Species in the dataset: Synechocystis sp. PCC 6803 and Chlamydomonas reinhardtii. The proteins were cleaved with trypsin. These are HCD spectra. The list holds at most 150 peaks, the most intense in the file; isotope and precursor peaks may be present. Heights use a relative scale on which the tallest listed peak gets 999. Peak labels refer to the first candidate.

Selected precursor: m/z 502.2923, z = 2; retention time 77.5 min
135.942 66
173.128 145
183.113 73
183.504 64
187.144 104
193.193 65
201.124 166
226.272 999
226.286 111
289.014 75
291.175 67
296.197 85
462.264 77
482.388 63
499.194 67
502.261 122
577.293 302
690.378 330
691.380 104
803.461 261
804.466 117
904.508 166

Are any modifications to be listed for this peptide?
No modifications to list.

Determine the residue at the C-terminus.
Arginine (R)

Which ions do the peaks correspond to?
690.378 = y6+, 577.293 = y5+, 803.461 = y7+, 201.124 = b2+, 904.508 = y8+, 173.128 = a2+, 804.466 = y7+ 13C, 691.380 = y6+ 13C, 296.197 = b3-H2O+, 462.264 = y4+, 183.113 = b2-H2O+

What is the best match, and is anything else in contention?
#1 VTLLDSLSR, 0.99

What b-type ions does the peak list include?
b2.

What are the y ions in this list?
y4, y5, y6, y7 and y8.